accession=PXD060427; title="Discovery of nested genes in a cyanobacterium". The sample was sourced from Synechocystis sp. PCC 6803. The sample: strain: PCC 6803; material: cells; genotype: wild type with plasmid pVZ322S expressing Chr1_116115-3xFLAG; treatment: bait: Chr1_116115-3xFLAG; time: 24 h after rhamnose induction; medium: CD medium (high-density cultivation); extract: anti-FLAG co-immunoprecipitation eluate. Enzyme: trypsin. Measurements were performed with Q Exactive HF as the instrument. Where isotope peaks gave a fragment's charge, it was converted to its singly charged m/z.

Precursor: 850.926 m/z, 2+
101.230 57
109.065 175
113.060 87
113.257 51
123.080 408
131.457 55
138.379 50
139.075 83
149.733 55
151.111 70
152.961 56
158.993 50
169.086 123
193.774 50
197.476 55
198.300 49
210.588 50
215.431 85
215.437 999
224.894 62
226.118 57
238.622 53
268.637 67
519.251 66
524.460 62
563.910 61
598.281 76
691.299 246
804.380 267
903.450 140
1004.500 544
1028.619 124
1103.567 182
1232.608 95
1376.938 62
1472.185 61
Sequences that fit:
1) VSGPQEVTVIGDNETR - 90%
Mods: none
Monoisotopic mass: 1699.8377 Da
Intensity explained: 35%
Bonds covered: 7 of 15
Taxon: Synechocystis sp.
Measured neutral mass: 1699.837 Da
Marked peaks:
101.230 57 none
109.065 175 none
113.060 87 none
113.257 51 none
123.080 408 none
131.457 55 none
138.379 50 none
139.075 83 none
149.733 55 none
151.111 70 none
152.961 56 none
158.993 50 none
169.086 123 none
193.774 50 none
197.476 55 none
198.300 49 none
210.588 50 none
215.431 85 none
215.437 999 none
224.894 62 none
226.118 57 b(3)-H2O+
238.622 53 none
268.637 67 none
519.251 66 y(4)+
524.460 62 none
563.910 61 none
598.281 76 b(6)+
691.299 246 y(6)+
804.380 267 y(7)+
903.450 140 y(8)+
1004.500 544 y(9)+
1028.619 124 none
1103.567 182 y(10)+
1232.608 95 y(11)+
1376.938 62 none
1472.185 61 none